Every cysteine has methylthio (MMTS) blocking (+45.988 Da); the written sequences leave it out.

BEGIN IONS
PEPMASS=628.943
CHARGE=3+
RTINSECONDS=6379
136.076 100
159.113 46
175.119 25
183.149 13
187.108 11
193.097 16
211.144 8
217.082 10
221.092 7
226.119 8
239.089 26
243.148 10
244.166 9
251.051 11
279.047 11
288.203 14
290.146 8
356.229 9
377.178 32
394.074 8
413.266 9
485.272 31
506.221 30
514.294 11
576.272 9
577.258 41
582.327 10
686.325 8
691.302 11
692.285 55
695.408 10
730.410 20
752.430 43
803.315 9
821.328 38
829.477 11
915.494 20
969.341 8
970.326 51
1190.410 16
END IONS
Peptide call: NKIEPLGYCEDAESN(+0.98)R (firm, 99%)
Elemental formula: C77H121N21O30S2
Calculated monoisotopic mass: 1883.8030 Da
Backbone bonds with an ion: 14 of 15
Protein: PHD finger protein 3 (PHF3, Q92576)
Precursor neutral mass: 1883.807 Da
Order not shown by the fragments: N1-K2
Fragment ions: y1 175.119; y2 290.146; y3 377.178; y4 506.221; y5 577.258; y6 692.285; y7 821.328; y8 970.326; y10 1190.410; b2 243.148; b3 356.229; b4 485.272; b5 582.327; b6 695.408; b7 752.430; b8 915.494; y7-H2O 803.315; b2-NH3 226.119; internal PL-CO 183.149; internal GY-CO 193.097; internal PL 211.144; internal ES 217.082; internal GY 221.092; internal CE-CO 251.051; internal CE 279.047; internal CED 394.074; imm Y 136.076

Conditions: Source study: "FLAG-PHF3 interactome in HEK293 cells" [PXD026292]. Sample organism: Homo sapiens. Proteolysis: trypsin. Instrument = Q Exactive; fragmentation = HCD.